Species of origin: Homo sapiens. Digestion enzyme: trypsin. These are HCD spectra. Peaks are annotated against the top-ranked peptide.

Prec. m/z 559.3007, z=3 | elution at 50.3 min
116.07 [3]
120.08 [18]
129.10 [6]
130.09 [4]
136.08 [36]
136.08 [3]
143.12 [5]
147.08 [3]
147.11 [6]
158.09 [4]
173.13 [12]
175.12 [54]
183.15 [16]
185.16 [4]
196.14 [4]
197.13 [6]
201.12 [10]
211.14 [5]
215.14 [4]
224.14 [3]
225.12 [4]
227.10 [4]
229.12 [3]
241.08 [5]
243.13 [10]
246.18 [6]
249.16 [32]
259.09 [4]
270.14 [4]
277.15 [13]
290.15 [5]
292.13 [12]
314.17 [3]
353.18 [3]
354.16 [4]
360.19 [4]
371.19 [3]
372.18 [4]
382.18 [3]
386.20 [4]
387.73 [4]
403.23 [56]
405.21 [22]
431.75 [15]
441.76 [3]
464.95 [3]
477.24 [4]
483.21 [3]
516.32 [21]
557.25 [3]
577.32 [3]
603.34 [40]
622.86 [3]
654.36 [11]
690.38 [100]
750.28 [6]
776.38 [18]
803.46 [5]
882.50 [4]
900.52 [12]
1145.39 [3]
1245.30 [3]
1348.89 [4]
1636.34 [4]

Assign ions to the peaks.
175.12 [y1 +R]; 290.15 [y2 +D]; 403.23 [y3 +L]; 516.32 [y4 +I]; 603.34 [y5 +S]; 690.38 [y6 +S]; 803.46 [y7 +L]; 900.52 [y8 +P]; 277.15 [b2 +LY]; 405.21 [b3 +Q]; 776.38 [b6 +LEE]; 158.09 [y1-NH3]; 386.20 [y3-NH3]; 882.50 [y8-H2O]; 441.76 [y8-H2O++]; 249.16 [a2]; 173.13 [int. LS-CO]; 183.15 [int. PL-CO]; 201.12 [int. LS]; 211.14 [int. PL]; 215.14 [int. LE-CO]; 225.12 [int. LE-H2O]; 227.10 [int. EP]; 229.12 [int. LD]; 241.08 [int. EE-H2O]; 243.13 [int. LE]; 259.09 [int. EE]; 292.13 [int. YQ]; 353.18 [int. QLE-H2O]; 354.16 [int. LEE-H2O]; 371.19 [int. QLE]; 372.18 [int. LEE]; 136.08 [imm. Y]

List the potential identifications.
* LYQLEEPLSSILDR, very strong

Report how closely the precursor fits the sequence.
Since the calculated m/z is 559.3016, the error works out to -1.5 ppm.

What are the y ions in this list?
y1, y2, y3, y4, y5, y6, y7 and y8.

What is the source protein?
Ubiquitin carboxyl-terminal hydrolase 11 (USP11, P51784), residues 553 to 566.